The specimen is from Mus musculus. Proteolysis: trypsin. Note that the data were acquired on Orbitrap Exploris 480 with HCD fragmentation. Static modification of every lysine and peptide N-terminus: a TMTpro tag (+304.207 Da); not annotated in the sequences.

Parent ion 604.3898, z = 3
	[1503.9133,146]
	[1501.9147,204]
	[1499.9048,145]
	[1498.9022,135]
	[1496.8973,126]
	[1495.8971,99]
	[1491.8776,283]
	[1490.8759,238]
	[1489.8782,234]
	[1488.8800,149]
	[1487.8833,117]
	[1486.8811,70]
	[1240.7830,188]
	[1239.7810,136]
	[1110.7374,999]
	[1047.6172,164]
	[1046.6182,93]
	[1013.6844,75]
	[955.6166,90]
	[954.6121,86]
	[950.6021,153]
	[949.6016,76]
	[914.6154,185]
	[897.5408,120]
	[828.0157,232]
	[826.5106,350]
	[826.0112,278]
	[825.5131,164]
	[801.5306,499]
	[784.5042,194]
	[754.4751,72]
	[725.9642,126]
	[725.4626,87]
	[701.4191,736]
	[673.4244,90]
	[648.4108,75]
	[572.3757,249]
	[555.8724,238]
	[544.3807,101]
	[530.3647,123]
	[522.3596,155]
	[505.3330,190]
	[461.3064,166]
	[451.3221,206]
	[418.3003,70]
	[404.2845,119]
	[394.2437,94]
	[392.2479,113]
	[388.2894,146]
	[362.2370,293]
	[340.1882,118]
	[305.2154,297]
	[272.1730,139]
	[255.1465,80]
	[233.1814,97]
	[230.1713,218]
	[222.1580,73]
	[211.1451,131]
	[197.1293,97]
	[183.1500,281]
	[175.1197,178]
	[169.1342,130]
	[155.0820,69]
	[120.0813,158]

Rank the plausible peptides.
GPLEPVLPKPR, 99%

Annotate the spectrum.
175.1197 y1, 255.1465 y2-NH3, 272.1730 y2, 305.2154 intact tag, 340.1882 internal-PLE, 362.2370 b1, 544.3807 a3, 555.8724 y7(2+), 572.3757 b3, 673.4244 a4, 701.4191 b4, 725.4626 y10(2+), 725.9642 y10(2+) M+1, 784.5042 y4-NH3, 801.5306 y4, 897.5408 b6, 914.6154 y5, 1013.6844 y6, 1110.7374 y7, 1239.7810 y8, 1240.7830 y8 M+1